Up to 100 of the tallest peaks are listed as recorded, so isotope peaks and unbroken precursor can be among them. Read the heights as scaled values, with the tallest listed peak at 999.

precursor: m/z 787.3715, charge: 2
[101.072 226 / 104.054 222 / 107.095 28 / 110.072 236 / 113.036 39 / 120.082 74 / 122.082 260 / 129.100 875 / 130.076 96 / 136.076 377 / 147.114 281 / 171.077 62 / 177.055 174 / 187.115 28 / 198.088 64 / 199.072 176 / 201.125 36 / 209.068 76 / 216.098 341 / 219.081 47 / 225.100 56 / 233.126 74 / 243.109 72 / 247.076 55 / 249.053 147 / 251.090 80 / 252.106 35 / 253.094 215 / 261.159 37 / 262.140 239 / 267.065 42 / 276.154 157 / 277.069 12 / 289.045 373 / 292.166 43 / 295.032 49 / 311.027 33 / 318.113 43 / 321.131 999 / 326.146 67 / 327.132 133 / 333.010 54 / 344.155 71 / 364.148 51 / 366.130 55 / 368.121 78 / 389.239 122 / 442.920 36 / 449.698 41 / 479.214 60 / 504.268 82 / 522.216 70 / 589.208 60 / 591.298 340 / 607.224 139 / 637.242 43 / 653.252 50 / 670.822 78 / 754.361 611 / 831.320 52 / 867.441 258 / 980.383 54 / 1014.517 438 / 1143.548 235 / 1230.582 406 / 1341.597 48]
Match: TNQSEFIYSDIEK (near certain)
Mods: none; Molecular formula: C69H104N16O26; Precursor mass error: -1.5 ppm; Matched intensity: 48%; Taxon: Paramecium tetraurelia; Observed mass: 1572.728 Da; Peptide ends: one end was not made by the enzyme
Ion assignments: 101.072 is imm(Q), 120.082 is imm(F), 136.076 is imm(Y), 147.114 is y1+, 198.088 is b2-H2O+, 199.072 is b2-NH3+, 216.098 is b2+, 243.109 is int. NQ, 261.159 is int. FI, 276.154 is y2+, 326.146 is b3-H2O+, 327.132 is b3-NH3+, 344.155 is b3+, 364.148 is int. SEF, 366.130 is int. YSD, 389.239 is y3+, 479.214 is int. IYSD, 504.268 is y4+, 591.298 is y5+, 670.822 is y11-H2O++, 754.361 is y6+, 867.441 is y7+, 1014.517 is y8+, 1143.548 is y9+, 1230.582 is y10+, 1341.597 is y11-NH3+

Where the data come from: The sample was taken from Paramecium tetraurelia. Experimental condition: material: whole-cell extract; time: beginning of sexual cycle (meiosis); medium: WGP medium, then starved; extract: anti-FLAG immunoprecipitate. The digest was prepared with trypsin. Instrument used: Q Exactive.